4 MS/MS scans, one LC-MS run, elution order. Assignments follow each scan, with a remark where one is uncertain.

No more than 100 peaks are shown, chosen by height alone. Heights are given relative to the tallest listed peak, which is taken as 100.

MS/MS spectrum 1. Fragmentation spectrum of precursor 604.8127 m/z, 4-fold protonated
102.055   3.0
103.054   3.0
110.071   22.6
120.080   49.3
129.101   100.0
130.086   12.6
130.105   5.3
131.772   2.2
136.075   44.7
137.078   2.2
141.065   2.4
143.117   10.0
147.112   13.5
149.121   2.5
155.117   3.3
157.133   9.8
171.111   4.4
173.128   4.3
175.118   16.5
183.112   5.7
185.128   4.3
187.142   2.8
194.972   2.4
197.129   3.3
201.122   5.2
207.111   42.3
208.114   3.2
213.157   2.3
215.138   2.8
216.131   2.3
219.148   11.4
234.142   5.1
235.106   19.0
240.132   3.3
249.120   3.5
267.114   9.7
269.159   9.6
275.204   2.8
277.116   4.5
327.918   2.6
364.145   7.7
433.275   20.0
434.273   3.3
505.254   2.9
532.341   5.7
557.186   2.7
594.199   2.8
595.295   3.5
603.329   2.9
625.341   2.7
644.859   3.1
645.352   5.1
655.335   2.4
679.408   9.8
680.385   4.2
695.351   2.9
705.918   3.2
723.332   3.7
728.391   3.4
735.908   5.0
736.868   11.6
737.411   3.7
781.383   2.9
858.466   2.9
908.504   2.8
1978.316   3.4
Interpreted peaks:
m/z 102.055: E immonium
m/z 110.071: H immonium
m/z 120.080: F immonium
m/z 129.101: y1-H2O
m/z 130.086: y1-NH3
m/z 130.105: y1-H2O isotope
m/z 136.075: Y immonium
m/z 137.078: Y immonium isotope
m/z 143.117: int. VA-CO
m/z 147.112: y1
m/z 171.111: int. VA
m/z 173.128: int. TV-CO
m/z 183.112: int. TV-H2O
m/z 201.122: int. TV
m/z 207.111: a2
m/z 208.114: a2 isotope
m/z 235.106: b2
m/z 249.120: int. EF-CO
m/z 275.204: y2
m/z 277.116: int. EF
m/z 364.145: b3
m/z 433.275: y4
m/z 532.341: y5
m/z 679.408: y6
m/z 736.868: b14-H2O++
Call: AYEFVKETVAHGGTVM[Oxidation]FVGTKK via the M+1 peak
Reliability: 90%
Modified residues: oxidation on M16; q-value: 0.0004; Species: Streptomyces coelicolor; Observed mass: 2415.222 Da (M+1 peak); Stretches of unproven order: A1-Y2, F4-M16, G19-T20

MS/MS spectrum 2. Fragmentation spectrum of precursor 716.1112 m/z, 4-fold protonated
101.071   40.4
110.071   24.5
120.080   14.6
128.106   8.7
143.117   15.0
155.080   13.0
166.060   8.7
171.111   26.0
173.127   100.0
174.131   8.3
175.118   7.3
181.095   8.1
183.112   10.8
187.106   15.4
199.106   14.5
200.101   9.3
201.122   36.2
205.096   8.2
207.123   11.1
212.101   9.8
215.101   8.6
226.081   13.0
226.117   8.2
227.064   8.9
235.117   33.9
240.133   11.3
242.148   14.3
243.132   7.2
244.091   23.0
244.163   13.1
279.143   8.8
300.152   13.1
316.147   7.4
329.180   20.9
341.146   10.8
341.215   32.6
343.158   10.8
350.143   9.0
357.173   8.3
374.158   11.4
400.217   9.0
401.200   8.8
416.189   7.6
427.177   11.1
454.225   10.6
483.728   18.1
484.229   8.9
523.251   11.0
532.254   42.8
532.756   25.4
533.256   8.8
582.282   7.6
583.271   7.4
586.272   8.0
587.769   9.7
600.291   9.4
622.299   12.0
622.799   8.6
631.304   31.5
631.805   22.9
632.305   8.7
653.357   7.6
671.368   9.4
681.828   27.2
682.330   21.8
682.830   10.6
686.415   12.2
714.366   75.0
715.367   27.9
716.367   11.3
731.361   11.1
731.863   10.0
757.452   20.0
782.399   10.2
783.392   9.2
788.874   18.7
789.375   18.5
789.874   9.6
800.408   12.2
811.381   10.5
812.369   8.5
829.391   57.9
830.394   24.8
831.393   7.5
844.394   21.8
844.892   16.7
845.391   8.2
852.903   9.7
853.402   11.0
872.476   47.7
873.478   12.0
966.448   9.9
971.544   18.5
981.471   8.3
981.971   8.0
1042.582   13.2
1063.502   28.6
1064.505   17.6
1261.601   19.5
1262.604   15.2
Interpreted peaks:
m/z 101.071: Q immonium
m/z 110.071: H immonium
m/z 171.111: y3++
m/z 173.127: a2
m/z 174.131: a2 isotope
m/z 181.095: int. TP-H2O
m/z 183.112: b2-H2O
m/z 187.106: int. DV-CO
m/z 199.106: int. TP
m/z 200.101: int. QA
m/z 201.122: b2
m/z 207.123: int. PH-CO
m/z 215.101: int. DV
m/z 235.117: int. PH
m/z 242.148: int. LQ
m/z 243.132: int. LE
m/z 244.091: int. QD
m/z 244.163: y2
m/z 300.152: int. GLE
m/z 316.147: int. DVT
m/z 329.180: b3
m/z 341.215: y3
m/z 343.158: int. QDV
m/z 350.143: int. PHN[Deamidated]
m/z 357.173: int. IQD
m/z 374.158: int. GC[Carbamidomethyl]R
m/z 400.217: b4
m/z 401.200: int. TGLE
m/z 483.728: y8++
m/z 484.229: y8++ isotope
m/z 532.254: y9++
m/z 532.756: y9++ isotope
m/z 533.256: y9++ 2nd isotope
m/z 622.299: y11-H2O++
m/z 622.799: y11-H2O++ isotope
m/z 631.304: y11++
m/z 631.805: y11++ isotope
m/z 632.305: y11++ 2nd isotope
m/z 653.357: b7-H2O
m/z 671.368: b7
m/z 681.828: y12++
m/z 682.330: y12++ isotope
m/z 682.830: y12++ 2nd isotope
m/z 714.366: y6
m/z 715.367: y6 isotope
m/z 716.367: y6 2nd isotope
m/z 731.361: y13++
m/z 731.863: y13++ isotope
m/z 782.399: b8-H2O
m/z 788.874: y14++
m/z 789.375: y14++ isotope
m/z 789.874: y14++ 2nd isotope
m/z 800.408: b8
m/z 812.369: y7-NH3
m/z 829.391: y7
m/z 830.394: y7 isotope
m/z 831.393: y7 2nd isotope
m/z 844.394: y15-NH3++
m/z 844.892: y15-NH3++ isotope
m/z 845.391: y15-NH3++ 2nd isotope
m/z 852.903: y15++
m/z 853.402: y15++ isotope
m/z 966.448: y8
m/z 981.471: y18++
m/z 981.971: y18++ isotope
m/z 1063.502: y9
m/z 1064.505: y9 isotope
m/z 1261.601: y11
m/z 1262.604: y11 isotope
Call: SLQATGLEVGSIQDVTPTPHN[Deamidated]GC[Carbamidomethyl]RPPK via the M+1 peak
Reliability: 90%
Modified residues: deamidation on N21 and carbamidomethylation on C23; Species: Streptomyces coelicolor; Observed mass: 2860.416 Da (M+1 peak); Stretches of unproven order: S1-L2, T5-L7, G10-I12, P17-T18, G22-R24, P26-K27

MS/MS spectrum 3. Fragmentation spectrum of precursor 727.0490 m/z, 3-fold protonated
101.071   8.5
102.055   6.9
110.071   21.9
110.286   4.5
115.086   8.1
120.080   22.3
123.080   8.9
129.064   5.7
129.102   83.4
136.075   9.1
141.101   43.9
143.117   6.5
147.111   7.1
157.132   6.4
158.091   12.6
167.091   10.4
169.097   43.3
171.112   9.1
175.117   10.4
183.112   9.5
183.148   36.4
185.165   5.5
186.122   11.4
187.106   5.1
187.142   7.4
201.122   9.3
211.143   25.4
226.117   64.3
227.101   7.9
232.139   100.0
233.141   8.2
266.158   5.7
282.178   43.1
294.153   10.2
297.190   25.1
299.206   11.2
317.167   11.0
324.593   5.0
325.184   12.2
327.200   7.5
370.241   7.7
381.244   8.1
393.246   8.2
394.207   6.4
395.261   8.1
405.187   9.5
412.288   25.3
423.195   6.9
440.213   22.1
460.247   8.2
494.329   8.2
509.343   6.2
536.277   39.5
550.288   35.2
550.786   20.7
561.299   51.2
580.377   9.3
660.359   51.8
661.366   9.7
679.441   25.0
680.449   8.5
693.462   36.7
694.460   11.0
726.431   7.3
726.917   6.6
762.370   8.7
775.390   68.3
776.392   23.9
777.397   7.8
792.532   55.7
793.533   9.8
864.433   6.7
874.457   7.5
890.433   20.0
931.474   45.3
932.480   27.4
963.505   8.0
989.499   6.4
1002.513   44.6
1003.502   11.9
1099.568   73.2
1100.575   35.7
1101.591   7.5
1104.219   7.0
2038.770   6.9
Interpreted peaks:
m/z 101.071: Q immonium
m/z 102.055: E immonium
m/z 110.071: H immonium
m/z 120.080: F immonium
m/z 129.102: y1-H2O
m/z 147.111: y1
m/z 167.091: a1
m/z 266.158: a2
m/z 294.153: b2
m/z 317.167: b5++
m/z 393.246: y3
m/z 405.187: b3-H2O
m/z 423.195: b3
m/z 536.277: b4
m/z 762.370: b6
m/z 864.433: y7
m/z 890.433: b7
m/z 963.505: y8
m/z 989.499: b8
Call: [Carbamidomethyl]-HVEIPEQVVQVNDEIFVK
Reliability: 30%
Next best: H[Carbamidomethyl]VEIPEQVVQVNDEIFVK, 5%
Same sequence; the site is what is uncertain.
Observed mass: 2178.125 Da

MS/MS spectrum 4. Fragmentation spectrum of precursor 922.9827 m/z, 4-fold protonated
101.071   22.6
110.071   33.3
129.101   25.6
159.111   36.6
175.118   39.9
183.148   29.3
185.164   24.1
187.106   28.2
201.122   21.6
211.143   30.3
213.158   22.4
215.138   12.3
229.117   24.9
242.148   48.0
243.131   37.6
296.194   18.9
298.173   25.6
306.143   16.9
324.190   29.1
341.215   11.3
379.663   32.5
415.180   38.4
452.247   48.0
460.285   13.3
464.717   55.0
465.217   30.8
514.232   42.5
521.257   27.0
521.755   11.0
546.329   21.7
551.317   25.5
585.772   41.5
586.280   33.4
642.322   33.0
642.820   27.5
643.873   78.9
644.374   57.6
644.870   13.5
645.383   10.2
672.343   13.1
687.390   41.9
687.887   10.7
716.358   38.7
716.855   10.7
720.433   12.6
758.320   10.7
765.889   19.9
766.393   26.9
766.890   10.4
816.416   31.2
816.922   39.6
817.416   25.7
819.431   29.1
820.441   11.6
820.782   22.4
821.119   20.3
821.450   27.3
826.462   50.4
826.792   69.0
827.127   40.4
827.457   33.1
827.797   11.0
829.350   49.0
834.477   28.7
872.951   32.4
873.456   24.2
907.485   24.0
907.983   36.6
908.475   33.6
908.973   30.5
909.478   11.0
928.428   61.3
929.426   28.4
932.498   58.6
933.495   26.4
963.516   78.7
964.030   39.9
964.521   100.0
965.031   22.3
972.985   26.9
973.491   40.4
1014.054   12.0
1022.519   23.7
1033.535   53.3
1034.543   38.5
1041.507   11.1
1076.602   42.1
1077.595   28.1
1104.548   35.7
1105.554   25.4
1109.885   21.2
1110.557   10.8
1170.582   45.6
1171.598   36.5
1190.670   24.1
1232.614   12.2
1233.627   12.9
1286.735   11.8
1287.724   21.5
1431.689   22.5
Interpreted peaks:
m/z 110.071: H immonium
m/z 175.118: y1
m/z 460.285: y4
m/z 643.873: y11++
m/z 644.374: y11++ isotope
m/z 644.870: y11++ 2nd isotope
m/z 687.390: y12++
m/z 687.887: y12++ isotope
m/z 720.433: y6
m/z 834.477: y7
m/z 963.516: y8
m/z 964.521: y8 isotope
m/z 1033.535: y27+++
m/z 1076.602: y9
m/z 1286.735: y11
Call: MRHYEVMVILDPDLEERSVSPLIENFLSVVR via the M+3 peak
Reliability: 90%
Modified residues: none; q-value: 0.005; Species: Streptomyces coelicolor; Observed mass: 3687.902 Da (M+3 peak); Stretches of unproven order: M1-Y4, E5-V19, P21-L22, F26-L27, S28-V30

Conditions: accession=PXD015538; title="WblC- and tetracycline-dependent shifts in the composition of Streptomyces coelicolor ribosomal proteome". The sample originates from Streptomyces coelicolor A3(2). Recorded for this sample: strain: A3(2); material: 70S ribosome fraction; genotype: wblC deletion mutant; treatment: tetracycline; dose: 0.25 µg/ml; time: 2 h. The proteins were cleaved with trypsin. Instrument used: Q Exactive. Fragmentation used: HCD.